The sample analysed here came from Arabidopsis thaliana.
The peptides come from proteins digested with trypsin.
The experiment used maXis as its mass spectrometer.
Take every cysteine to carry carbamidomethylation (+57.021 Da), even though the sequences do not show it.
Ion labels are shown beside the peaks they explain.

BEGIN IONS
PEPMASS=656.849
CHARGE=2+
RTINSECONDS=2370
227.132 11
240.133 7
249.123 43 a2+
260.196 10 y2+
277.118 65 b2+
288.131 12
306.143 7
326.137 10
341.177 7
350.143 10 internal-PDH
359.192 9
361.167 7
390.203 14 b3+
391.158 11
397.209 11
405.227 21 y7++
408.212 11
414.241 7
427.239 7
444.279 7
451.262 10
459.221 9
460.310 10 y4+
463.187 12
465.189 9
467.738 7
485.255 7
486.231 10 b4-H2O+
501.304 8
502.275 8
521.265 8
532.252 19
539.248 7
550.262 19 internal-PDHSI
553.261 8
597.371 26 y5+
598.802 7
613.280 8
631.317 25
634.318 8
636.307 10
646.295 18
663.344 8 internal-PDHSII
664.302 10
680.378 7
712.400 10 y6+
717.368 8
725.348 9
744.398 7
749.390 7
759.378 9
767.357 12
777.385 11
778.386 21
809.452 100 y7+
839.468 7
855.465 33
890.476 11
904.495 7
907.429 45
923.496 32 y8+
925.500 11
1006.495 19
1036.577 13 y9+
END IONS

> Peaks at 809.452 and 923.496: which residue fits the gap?
It works out to 114.044, which fits asparagine (N) (residue mass 114.043).

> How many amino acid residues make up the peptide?
Peptide length = 11 residues.

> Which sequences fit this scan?
- FEINPDHSIIK - 99%